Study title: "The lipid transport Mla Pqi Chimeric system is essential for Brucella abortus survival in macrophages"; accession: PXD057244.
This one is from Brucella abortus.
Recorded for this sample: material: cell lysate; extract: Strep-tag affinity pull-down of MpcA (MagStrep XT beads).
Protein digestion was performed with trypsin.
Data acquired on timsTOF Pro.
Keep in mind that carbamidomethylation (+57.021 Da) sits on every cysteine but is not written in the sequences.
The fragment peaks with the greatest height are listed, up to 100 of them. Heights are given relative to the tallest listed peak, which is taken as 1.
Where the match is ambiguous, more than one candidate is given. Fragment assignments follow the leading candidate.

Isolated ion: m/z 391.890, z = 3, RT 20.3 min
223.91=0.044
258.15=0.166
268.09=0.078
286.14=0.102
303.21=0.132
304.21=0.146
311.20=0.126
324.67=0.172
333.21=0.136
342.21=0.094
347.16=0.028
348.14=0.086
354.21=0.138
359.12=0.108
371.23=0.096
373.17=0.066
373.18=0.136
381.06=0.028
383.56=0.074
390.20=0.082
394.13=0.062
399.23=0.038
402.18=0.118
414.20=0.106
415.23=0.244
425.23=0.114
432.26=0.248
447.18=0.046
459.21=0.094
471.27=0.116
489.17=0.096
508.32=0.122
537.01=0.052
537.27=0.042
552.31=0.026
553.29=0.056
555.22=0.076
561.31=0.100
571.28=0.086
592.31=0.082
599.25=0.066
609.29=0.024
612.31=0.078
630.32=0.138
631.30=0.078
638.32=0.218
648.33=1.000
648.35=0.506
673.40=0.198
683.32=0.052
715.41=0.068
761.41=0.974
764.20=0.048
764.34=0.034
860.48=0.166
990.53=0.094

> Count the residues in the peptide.
Its length is 10 residues.

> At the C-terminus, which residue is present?
Arginine, R.

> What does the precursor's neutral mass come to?
1172.648 Da [(m/z − 1.00728) × 3].

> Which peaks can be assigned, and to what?
303.21 (y2+), 432.26 (y3+), 561.31 (y4+), 648.33 (y5+), 324.67 (y5++), 761.41 (y6+), 860.48 (y7+), 415.23 (y3-NH3+), 630.32 (y5-H2O+), 631.30 (y5-NH3+), 508.32 (b5-H2O+), 258.15 (int EK), 342.21 (int LEV), 459.21 (int LSEE)

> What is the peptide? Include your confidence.
1) ALEVLSEEKR: 0.99